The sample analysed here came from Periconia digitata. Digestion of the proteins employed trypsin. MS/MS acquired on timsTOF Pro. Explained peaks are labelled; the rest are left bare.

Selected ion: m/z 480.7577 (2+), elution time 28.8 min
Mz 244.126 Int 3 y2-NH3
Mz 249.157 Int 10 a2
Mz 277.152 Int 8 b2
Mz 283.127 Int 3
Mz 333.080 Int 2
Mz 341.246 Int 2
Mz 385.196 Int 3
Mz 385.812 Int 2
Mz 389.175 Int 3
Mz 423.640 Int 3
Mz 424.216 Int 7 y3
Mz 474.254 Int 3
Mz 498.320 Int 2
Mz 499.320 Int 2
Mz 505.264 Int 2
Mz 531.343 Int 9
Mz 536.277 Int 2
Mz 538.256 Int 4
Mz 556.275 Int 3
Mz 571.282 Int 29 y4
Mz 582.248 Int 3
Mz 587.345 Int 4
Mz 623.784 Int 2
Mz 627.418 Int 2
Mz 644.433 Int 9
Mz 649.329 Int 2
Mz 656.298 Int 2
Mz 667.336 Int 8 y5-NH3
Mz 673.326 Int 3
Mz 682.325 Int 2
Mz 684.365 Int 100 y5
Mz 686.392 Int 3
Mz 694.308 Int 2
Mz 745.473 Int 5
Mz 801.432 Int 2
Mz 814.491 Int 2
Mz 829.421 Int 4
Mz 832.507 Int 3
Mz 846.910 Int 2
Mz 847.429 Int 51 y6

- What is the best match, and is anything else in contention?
  LYLFYNK, confident, 99%

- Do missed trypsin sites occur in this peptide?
  No.